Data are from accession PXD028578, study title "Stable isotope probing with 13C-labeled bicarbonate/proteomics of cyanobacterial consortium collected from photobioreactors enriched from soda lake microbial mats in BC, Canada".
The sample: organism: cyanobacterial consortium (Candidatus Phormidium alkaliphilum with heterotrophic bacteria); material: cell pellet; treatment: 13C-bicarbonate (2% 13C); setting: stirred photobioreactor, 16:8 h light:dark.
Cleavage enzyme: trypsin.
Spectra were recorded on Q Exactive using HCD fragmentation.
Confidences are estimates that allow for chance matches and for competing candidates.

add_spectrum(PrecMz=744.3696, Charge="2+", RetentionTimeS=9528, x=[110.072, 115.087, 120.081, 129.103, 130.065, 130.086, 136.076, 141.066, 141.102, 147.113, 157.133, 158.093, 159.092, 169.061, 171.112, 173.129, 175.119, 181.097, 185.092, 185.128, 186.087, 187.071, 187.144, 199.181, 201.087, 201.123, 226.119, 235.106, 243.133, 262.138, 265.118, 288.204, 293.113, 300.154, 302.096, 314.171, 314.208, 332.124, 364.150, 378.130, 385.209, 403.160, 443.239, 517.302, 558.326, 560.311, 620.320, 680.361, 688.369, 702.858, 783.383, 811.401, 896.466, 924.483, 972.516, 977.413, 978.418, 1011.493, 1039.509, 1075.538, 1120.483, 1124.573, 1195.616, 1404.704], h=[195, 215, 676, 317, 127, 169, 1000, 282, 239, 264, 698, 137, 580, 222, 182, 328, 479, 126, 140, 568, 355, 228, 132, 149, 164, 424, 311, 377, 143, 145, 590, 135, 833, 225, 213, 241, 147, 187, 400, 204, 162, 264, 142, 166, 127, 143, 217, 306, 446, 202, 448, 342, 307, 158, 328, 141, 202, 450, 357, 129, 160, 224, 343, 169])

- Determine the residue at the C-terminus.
  Arginine, written R.

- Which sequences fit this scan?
  YEALDLYTC(+57.02)LAR (0.90)

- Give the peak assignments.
  y1: 175.119
y5: 620.320
y6: 783.383
y7: 896.466
y8: 1011.493
y9: 1124.573
y10: 1195.616
b2: 293.113
b3: 364.150
y1-NH3: 158.093
a2: 265.118
int ALD: 300.154
int EAL: 314.171
imm. Y: 136.076

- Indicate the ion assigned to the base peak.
  The peak at m/z 136.076 is the ion imm. Y, which here means the immonium ion of tyrosine.

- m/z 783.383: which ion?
  The ion observed at m/z 783.383 is y6. It represents the last 6 residues (YTCLAR), charge 1+.

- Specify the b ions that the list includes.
  b2 and b3.